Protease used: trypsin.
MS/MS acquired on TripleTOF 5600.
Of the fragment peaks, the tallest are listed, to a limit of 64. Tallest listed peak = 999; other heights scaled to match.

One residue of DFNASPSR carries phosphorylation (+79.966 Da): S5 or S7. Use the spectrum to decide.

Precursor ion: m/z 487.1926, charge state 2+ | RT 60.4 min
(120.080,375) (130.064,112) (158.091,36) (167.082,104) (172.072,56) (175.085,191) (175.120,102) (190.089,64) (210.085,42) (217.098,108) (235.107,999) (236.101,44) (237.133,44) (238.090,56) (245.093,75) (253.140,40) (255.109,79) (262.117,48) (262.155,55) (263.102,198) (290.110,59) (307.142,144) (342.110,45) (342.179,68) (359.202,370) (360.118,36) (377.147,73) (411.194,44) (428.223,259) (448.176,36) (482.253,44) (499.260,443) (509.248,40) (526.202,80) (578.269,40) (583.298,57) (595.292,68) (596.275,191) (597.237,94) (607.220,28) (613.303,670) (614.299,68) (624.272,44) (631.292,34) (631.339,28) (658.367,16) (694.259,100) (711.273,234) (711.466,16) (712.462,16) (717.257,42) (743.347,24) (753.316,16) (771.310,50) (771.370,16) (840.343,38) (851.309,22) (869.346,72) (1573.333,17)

S5 carries the modification: DFNAS[Phospho]PSR. For y2 at 262.155 and y3 at 359.202, S5 gives a match and placement on S7 gives none.

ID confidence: very strong, 99%
Peak assignments: y1 at 175.120; y2 at 262.155; y3 at 359.202; y4 at 526.202; y5 at 597.237; y6 at 711.273; b2 at 263.102; b3 at 377.147; b4 at 448.176; y1-NH3 at 158.091; y3-NH3 at 342.179; y4-H3PO4 at 428.223; y5-H3PO4 at 499.260; y6-H3PO4 at 613.303; y6-NH3 at 694.259; y7-H2O at 840.343; b2-H2O at 245.093; b3-NH3 at 360.118; a2 at 235.107; int. FN at 262.117; F immonium at 120.080